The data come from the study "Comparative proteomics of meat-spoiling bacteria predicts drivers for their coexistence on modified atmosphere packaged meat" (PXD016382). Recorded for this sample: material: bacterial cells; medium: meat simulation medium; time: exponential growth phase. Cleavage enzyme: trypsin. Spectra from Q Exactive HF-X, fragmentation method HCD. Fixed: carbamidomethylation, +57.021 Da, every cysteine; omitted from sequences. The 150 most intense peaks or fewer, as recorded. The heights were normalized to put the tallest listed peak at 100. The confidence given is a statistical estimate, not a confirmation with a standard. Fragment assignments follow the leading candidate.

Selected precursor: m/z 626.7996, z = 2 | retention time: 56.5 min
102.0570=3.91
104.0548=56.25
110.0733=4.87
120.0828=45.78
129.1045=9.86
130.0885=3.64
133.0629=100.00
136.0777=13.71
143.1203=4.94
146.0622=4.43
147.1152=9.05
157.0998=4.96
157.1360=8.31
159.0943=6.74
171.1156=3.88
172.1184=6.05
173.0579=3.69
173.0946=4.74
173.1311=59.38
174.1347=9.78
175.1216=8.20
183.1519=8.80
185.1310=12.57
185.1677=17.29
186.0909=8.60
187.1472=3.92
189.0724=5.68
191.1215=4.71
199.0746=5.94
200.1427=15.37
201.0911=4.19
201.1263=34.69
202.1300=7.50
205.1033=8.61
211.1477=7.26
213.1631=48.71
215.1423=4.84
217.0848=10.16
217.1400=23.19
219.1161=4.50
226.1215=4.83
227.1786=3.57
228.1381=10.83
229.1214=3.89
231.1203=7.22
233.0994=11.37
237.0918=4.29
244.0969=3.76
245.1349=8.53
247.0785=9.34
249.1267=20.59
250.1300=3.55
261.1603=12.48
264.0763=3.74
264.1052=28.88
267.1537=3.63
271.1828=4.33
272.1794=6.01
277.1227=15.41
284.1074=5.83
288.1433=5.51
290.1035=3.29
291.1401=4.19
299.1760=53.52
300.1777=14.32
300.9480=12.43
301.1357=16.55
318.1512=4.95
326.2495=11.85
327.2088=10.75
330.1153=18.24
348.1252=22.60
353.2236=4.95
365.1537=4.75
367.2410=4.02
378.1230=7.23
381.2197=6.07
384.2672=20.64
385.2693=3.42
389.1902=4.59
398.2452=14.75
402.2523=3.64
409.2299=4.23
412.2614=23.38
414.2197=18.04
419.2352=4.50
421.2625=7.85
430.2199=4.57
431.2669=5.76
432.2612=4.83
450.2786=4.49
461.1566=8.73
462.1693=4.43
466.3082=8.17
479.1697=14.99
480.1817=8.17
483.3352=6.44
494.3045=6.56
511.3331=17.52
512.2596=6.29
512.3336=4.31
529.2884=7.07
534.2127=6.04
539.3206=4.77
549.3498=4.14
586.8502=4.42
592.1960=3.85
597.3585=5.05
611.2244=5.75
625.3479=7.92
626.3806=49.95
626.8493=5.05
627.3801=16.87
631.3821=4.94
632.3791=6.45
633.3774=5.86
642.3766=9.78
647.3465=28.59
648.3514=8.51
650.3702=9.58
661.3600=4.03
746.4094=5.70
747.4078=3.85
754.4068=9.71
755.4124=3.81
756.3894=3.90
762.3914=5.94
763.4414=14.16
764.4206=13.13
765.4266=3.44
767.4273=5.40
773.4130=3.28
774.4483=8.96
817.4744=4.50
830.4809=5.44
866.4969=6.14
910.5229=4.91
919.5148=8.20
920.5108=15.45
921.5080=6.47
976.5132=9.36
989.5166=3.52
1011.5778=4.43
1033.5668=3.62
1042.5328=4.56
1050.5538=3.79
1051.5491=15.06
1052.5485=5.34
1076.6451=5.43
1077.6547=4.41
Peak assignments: 133.0629 is y1, 264.1052 is y2, 365.1537 is y3, 480.1817 is y4, 611.2244 is y5, 185.1310 is b2, 299.1760 is b3, 412.2614 is b4, 511.3331 is b5, 642.3766 is b6, 773.4130 is b7, 247.0785 is y2-NH3, 348.1252 is y3-NH3, 462.1693 is y4-H2O, 494.3045 is b5-NH3, 756.3894 is b7-NH3, 157.1360 is a2, 271.1828 is a3, 384.2672 is a4, 483.3352 is a5, 327.2088 is internal NIV, 378.1230 is internal MMD, 398.2452 is internal ANIV, 479.1697 is internal MMDT, 104.0548 is immonium M, 300.1777 is b3 isotope, 385.2693 is a4 isotope, 512.3336 is b5 isotope
Peptide: LANIVMMDTMN
Probability: 99%
Formula: C51H89N13O17S3
Theoretical neutral mass: 1251.5662 Da
Precursor mass error: +14.8 ppm
Bonds covered: 9 of 10
Neutral mass: 1251.585 Da
Order not shown by the fragments: L1-A2